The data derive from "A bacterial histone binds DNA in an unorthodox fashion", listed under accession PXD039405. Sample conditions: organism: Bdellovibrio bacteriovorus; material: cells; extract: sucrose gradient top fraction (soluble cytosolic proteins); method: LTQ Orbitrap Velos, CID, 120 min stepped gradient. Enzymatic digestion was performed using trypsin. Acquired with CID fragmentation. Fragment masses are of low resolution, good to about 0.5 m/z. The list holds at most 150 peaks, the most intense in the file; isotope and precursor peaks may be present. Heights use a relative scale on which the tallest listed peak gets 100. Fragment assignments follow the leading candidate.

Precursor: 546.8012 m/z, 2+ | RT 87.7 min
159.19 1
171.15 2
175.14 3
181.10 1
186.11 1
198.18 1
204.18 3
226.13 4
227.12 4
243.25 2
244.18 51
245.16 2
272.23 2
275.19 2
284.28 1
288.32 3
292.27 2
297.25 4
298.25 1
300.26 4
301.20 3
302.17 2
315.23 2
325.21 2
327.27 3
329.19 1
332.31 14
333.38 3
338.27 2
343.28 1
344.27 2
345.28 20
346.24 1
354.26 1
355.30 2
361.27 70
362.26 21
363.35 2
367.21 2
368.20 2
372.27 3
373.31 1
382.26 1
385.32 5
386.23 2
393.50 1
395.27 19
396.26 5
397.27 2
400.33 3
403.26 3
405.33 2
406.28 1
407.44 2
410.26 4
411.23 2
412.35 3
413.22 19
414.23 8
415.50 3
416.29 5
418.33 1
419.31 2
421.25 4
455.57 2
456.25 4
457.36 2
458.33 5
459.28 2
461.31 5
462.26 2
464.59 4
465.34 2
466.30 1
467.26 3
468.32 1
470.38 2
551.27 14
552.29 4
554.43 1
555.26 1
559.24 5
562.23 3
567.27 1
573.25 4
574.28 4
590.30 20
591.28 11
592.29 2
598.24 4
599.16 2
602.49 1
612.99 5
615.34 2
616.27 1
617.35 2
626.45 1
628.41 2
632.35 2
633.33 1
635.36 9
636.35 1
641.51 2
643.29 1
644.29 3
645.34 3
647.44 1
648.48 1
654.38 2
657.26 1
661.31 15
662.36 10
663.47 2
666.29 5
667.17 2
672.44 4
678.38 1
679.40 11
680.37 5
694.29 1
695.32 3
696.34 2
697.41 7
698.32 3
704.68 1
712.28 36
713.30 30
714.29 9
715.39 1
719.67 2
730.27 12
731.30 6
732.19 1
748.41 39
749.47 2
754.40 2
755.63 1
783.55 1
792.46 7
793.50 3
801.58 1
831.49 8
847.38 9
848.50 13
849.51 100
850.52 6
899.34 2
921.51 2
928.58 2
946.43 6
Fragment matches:
ion	m/z
y(2)-H2O	226.13
y(2)	244.18
b(2)	292.27
y(3)	345.28
b(3)-H2O	403.26
b(3)	421.25
y(4)	458.33
y(4) isotope	459.28
y(5)	559.24
b(5)	635.36
b(5) isotope	636.35
y(6)	672.44
b(6)	748.41
b(6) isotope	749.47
b(7)-H2O	831.49
b(7)	849.51
b(7) isotope	850.52
What it could be:
1) KYELTLTPQ: 0.99
Chemical formula: C50H81N11O16
Mass error: +1.4 ppm
Bond coverage: 6 of 8
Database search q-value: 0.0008
From protein: Penicillin G acylase (Bd2313, Q6MKS0)
Measured neutral mass: 1091.588 Da
Residues whose order the peaks leave open: K1-Y2, P8-Q9